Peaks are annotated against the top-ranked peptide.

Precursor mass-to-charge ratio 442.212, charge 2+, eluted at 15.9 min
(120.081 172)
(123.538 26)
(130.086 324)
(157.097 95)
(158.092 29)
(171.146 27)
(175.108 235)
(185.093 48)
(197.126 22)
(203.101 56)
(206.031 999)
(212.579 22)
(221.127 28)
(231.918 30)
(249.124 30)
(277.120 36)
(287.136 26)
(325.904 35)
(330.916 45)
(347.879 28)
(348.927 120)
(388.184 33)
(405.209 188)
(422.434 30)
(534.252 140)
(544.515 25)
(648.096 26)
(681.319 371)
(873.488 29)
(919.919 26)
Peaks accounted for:
y5 681.319
a2 175.108
y3 405.209
immonium F 120.081
y4 534.252
b2 203.101
b2-H2O 185.093
y3-NH3 388.184
y1-NH3 158.092
y2-NH3 287.136
Candidates, best first:
1. TTFETER | 98%
Calculated monoisotopic mass: 882.4083 Da
Intensity explained: 39%
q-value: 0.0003
Measured neutral mass: 882.409 Da
Order taken from the database: T5-R7

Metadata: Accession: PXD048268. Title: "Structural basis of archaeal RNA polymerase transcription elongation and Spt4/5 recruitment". Source species: Pyrococcus furiosus. Sample conditions: strain: HisOnly; material: His-tag affinity eluate from cell lysate; genotype: plasmid expressing 6xHis-tag only; treatment: pulldown bait: His-tag only (control); time: 12 hours growth; medium: half-strength SME with yeast extract, peptone, pyruvate; setting: 95 °C, anaerobic. Digestion: trypsin. Instrument for these spectra: Q Exactive HF.